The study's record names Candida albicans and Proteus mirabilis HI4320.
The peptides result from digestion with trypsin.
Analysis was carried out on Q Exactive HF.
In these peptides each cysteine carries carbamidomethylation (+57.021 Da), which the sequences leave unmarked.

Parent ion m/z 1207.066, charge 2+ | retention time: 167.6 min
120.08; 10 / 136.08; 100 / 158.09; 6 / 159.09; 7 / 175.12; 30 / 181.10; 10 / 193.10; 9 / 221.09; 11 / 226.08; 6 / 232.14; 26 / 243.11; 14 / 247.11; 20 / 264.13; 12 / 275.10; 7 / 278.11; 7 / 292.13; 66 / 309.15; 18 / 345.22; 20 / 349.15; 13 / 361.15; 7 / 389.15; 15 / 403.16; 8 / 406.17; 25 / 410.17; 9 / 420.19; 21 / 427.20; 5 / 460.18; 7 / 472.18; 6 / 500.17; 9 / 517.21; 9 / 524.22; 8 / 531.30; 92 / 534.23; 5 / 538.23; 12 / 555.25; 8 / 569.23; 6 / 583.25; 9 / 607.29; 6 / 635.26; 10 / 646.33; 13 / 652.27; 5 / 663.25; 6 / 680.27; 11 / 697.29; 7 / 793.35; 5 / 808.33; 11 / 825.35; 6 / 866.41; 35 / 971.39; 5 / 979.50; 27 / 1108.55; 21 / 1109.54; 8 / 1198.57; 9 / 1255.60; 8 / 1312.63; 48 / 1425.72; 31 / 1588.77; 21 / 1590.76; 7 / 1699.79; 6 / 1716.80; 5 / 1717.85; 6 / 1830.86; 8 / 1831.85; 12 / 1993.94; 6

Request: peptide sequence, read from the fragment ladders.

With m/z 1207.066 and charge 2+, the precursor has a neutral mass of 2412.117 Da.

The y-ion series, read from the C-terminus, with a start of 19.018 (water plus a proton):
y1 175.12: +156.10 = R
y2 232.14: +57.02 = G
y3 345.22: +113.08 = L/I
y4 531.30: +186.08 = W
y5 646.33: +115.03 = D
y7 866.41: +220.08 = a gap (could be G + Y, in either order)
y8 979.50: +113.09 = L/I
y9 1108.55: +129.05 = E
y10 1255.60: +147.05 = F
y11 1312.63: +57.03 = G
y12 1425.72: +113.09 = L/I
y13 1588.77: +163.05 = Y
y15 1830.86: +242.09 = a gap (could be N + Q, in either order)
y16 1993.94: +163.08 = Y
Delta mass, final y ion to intact peptide (MH+): 419.18 = an unresolved gap

b ions: N-terminus first, starting mass one proton (1.007):
b(n) 292.13: +291.12 = a gap (could be Q + Y, in either order)
b(n) 420.19: +128.06 = Q
b(n) 583.25: +163.06 = Y
b(n) 697.29: +114.04 = N
b(n) 825.35: +128.06 = Q

These steps get as far as (291.12 Da)QYNQYLGFEL(220.08 Da)DWLGR, leaving the gaps open. I and L are not distinguished.

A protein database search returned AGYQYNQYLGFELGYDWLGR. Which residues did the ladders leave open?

291.12: AGY, 291.122 by calculation
220.08: GY, 220.085 by calculation
Whole peptide: calculated 2412.117 Da, measured 2412.117.

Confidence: very strong
Fragment annotation: 120.08 = Imm-F; 136.08 = Imm-Y; 158.09 = y1-NH3; 159.09 = Imm-W; 175.12 = y1; 193.10 = int. GY-CO; 221.09 = int. GY; 232.14 = y2; 243.11 = int. NQ; 264.13 = a3; 278.11 = int. YN; 292.13 = b3; 345.22 = y3; 349.15 = int. GYQ; 403.16 = b4-NH3; 406.17 = int. QYN; 420.19 = b4; 531.30 = y4; 555.25 = a5; 569.23 = int. YQYN; 583.25 = b5; 646.33 = y5; 680.27 = b6-NH3; 697.29 = b6; 808.33 = b7-NH3; 825.35 = b7; 866.41 = y7; 971.39 = b8-NH3; 979.50 = y8; 1108.55 = y9; 1198.57 = p-NH3 2+; 1255.60 = y10; 1312.63 = y11; 1425.72 = y12; 1588.77 = y13; 1699.79 = y14-NH3; 1830.86 = y15; 1831.85 = y15 iso1; 1993.94 = y16